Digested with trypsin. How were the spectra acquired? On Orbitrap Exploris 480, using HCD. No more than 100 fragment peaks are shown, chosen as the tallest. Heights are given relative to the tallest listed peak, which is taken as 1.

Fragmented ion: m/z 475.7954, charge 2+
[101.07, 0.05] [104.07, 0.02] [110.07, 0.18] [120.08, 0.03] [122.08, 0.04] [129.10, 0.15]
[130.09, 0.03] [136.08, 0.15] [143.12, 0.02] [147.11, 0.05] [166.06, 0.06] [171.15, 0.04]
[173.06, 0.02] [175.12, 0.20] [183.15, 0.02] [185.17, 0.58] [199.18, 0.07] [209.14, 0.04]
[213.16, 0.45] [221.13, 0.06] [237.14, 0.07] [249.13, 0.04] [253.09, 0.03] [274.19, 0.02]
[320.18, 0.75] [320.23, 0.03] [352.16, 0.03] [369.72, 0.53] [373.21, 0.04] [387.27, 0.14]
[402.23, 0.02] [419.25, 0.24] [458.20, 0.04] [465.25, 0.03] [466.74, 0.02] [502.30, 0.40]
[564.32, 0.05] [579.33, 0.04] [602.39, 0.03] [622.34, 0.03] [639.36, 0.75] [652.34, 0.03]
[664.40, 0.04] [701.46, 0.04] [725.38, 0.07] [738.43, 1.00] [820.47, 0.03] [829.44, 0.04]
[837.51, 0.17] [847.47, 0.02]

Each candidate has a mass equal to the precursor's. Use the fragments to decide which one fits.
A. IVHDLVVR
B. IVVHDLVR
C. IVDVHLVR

B = IVVHDLVR. The b and y ion matches total 8 for A, 11 for B and 9 for C.

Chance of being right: 99%
Assigned peaks: 738.43 y6+, 320.18 y5++, 639.36 y5+, 185.17 a2+, 369.72 y6++, 213.16 b2+, 502.30 y4+, 419.25 y7++, 175.12 y1+, 110.07 Imm-H, 387.27 y3+, 237.14 internal VH, 564.32 b5+, 209.14 internal VH-CO, 622.34 y5-NH3+, 253.09 internal HD, 820.47 y7-NH3+, 274.19 y2+